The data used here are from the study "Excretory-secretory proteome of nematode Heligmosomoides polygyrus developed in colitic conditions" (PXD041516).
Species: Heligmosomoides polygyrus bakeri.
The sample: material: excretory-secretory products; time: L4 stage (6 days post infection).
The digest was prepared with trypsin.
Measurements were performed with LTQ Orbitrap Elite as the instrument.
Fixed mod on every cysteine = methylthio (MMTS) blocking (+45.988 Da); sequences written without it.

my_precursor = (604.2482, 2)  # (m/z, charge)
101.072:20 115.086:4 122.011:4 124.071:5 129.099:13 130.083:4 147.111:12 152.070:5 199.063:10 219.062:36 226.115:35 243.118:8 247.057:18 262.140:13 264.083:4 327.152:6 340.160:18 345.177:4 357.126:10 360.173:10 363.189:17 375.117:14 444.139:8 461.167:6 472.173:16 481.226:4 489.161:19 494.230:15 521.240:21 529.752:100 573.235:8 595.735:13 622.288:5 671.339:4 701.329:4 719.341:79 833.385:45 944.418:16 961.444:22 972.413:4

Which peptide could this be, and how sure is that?
CPQNPQMTDK (99%)

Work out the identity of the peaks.
101.072	immonium Q
122.011	a1
147.111	y1
219.062	a2
247.057	b2
262.140	y2
340.160	internal-PQN
345.177	y3-H2O
360.173	y6(2+)
363.189	y3
375.117	b3
461.167	a4
481.226	y8(2+)
489.161	b4
494.230	y4
521.240	y9-NH3(2+)
529.752	y9(2+)
573.235	internal-PQMTD
595.735	precursor-NH3(2+)
622.288	y5
701.329	y6-H2O
719.341	y6
833.385	y7
944.418	y8-NH3
961.444	y8

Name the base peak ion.
m/z 529.752 represents y9(2+), namely the last 9 residues (PQNPQMTDK), charge 2+.